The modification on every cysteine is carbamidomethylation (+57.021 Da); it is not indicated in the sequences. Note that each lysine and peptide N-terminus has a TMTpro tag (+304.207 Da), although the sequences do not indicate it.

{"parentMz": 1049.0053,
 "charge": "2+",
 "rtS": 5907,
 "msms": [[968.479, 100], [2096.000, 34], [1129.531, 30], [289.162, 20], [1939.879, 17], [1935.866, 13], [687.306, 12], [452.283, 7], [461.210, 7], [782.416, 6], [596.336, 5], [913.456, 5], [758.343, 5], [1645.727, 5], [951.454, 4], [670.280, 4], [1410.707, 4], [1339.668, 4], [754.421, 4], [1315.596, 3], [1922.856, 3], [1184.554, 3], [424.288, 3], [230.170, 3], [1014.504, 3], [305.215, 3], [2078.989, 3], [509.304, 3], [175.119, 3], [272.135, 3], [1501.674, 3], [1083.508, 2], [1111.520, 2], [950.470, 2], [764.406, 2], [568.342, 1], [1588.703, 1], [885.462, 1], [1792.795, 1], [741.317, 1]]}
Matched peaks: y1 = 175.119 | y2 = 289.162 | y4 = 461.210 | y6 = 687.306 | y7 = 758.343 | y9 = 968.479 | y10 = 1083.508 | y11 = 1184.554 | y12 = 1315.596 | y13 = 1501.674 | y14 = 1588.703 | y15 = 1645.727 | b1 = 452.283 | b2 = 509.304 | b3 = 596.336 | b4 = 782.416 | b5 = 913.456 | b6 = 1014.504 | b7 = 1129.531 | b9 = 1339.668 | b10 = 1410.707 | y2-NH3 = 272.135 | y6-NH3 = 670.280 | y7-NH3 = 741.317 | y9-H2O = 950.470 | y9-NH3 = 951.454 | b4-H2O = 764.406 | b7-H2O = 1111.520 | a1 = 424.288 | a3 = 568.342 | a4 = 754.421 | a5 = 885.462 | cleaved tag = 305.215
Candidate sequences:
1. FGSWMTDPLAPEGDNR (high)
Precursor error: +0.1 ppm
Intensity explained: 78%
Backbone bonds with an ion: 12 of 15
Protein match: Noelin (Olfm1, Q62609)
Location: 246-261
Measured neutral mass: 2095.996 Da

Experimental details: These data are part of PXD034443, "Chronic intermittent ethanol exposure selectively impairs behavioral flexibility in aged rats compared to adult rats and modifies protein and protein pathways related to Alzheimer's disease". Species: Rattus norvegicus. Conditions of this sample: material: hippocampus; time: young adult (8 weeks old at start); tmt mix: ethanol gavage and water gavage rats; fraction: 5. Protease used: trypsin. The measurements were made on Q Exactive HF.